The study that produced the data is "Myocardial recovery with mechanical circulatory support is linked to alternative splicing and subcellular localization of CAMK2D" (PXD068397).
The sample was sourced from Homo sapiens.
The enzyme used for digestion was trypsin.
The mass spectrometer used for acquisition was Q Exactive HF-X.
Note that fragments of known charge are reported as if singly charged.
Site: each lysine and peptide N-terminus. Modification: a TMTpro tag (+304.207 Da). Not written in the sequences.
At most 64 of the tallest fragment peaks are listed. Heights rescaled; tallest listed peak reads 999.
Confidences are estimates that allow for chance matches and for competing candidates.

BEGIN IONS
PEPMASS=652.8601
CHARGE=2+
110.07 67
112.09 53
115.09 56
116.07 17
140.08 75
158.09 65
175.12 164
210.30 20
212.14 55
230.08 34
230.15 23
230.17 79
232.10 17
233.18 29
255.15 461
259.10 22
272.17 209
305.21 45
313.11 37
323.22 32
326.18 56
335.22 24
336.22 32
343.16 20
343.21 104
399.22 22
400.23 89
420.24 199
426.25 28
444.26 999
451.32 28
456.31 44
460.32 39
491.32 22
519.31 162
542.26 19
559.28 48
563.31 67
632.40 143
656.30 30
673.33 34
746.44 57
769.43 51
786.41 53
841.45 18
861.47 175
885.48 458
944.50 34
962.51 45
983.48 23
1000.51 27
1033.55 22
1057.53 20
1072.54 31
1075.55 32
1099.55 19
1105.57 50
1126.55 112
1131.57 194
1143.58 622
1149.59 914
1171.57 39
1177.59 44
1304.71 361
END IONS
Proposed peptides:
1. DVLNDTAPR	firm, 99%
Modified residues: only the fixed ones
Monoisotopic mass: 1303.7057 Da
Share of listed intensity explained: 57%
Bond coverage: 8 of 8
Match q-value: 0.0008
Protein's organism: Homo sapiens
Observed mass: 1303.706 Da
Explained peaks: 444.26 -> y4, 255.15 -> y2-NH3, 885.48 -> y8, 1304.71 -> precursor, 272.17 -> y2, 420.24 -> b1, 861.47 -> b5, 175.12 -> y1, 519.31 -> b2, 632.40 -> b3, 343.21 -> y3, 158.09 -> y1-NH3, 746.44 -> b4, 326.18 -> y3-NH3, 786.41 -> y7, 112.09 -> imm. R-NH3, 559.28 -> y5, 305.21 -> whole tag, 962.51 -> b6, 230.08 -> internal ND, 673.33 -> y6, 944.50 -> b6-H2O, 656.30 -> y6-NH3, 426.25 -> y4-H2O, 1033.55 -> b7, 491.32 -> a2, 343.16 -> internal LND, 542.26 -> y5-NH3